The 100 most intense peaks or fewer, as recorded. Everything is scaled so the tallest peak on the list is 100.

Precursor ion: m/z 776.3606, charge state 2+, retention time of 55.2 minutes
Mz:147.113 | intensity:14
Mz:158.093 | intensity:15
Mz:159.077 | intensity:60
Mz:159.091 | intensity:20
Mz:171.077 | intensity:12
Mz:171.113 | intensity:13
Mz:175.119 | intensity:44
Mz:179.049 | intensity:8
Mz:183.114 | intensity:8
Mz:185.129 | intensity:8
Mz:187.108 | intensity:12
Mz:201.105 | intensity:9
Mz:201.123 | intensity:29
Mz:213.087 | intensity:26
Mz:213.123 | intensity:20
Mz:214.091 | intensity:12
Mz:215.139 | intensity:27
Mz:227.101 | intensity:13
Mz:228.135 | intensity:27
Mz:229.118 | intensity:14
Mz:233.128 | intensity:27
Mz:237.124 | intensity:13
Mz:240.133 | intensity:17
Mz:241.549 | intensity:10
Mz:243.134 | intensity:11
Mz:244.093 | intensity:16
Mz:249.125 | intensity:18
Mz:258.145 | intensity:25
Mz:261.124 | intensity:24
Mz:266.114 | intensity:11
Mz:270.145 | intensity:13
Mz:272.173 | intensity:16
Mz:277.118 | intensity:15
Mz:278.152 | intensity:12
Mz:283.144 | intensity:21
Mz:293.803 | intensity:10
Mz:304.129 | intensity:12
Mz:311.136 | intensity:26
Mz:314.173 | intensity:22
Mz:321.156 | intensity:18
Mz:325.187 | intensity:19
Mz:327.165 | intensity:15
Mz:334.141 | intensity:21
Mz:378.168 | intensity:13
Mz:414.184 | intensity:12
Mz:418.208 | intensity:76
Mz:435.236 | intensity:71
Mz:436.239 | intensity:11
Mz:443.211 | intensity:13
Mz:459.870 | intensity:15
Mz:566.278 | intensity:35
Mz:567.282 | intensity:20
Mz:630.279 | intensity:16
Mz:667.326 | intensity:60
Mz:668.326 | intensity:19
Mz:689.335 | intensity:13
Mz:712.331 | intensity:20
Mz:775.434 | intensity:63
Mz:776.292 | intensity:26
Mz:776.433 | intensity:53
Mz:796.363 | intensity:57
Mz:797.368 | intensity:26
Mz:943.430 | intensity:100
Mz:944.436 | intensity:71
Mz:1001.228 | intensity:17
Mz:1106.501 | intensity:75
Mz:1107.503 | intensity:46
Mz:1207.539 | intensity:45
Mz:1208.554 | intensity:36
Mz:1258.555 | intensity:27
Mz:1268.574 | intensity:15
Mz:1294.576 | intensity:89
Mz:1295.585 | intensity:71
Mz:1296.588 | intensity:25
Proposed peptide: SAVSTYFETMPYR
Estimated confidence: 99%
Modifications: none
Calculated mass: 1550.7075 Da
Cleavages seen: 10 of 12
From protein: Serine hydroxymethyltransferase (MMYC01_205731, A0A175W0X3)
Organism: Madurella mycetomatis
Precursor neutral mass: 1550.707 Da
Specificity: one end was not made by the enzyme
Order not shown by the fragments: S1-A2, P11-Y12
Peaks accounted for: 175.119 (y1), 435.236 (y3), 566.278 (y4), 667.326 (y5), 796.363 (y6), 943.430 (y7), 1106.501 (y8), 1207.539 (y9), 1294.576 (y10), 159.077 (b2), 258.145 (b3), 158.093 (y1-NH3), 321.156 (y2-NH3), 418.208 (y3-NH3), 240.133 (b3-H2O), 327.165 (b4-H2O), 171.113 (int. AV), 187.108 (int. VS), 233.128 (int. PY-CO), 249.125 (int. FE-CO), 261.124 (int. PY), 277.118 (int. FE), 378.168 (int. FET), 436.239 (y3 isotope), 567.282 (y4 isotope), 668.326 (y5 isotope), 797.368 (y6 isotope), 944.436 (y7 isotope), 1107.503 (y8 isotope), 1295.585 (y10 isotope), 1296.588 (y10 2nd isotope)

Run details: Sample: Madurella mycetomatis. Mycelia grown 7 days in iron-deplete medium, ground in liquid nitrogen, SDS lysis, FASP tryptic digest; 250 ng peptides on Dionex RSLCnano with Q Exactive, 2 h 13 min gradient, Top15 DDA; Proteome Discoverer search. Sample conditions: strain: MM55; material: mycelia; treatment: iron limitation; time: 7 days; medium: iron-deplete yeast nitrogen base with glucose and glutamine, pH 6.5; extract: SDS lysate, FASP tryptic digest. Digested with trypsin. How were the spectra acquired? On Q Exactive, using HCD.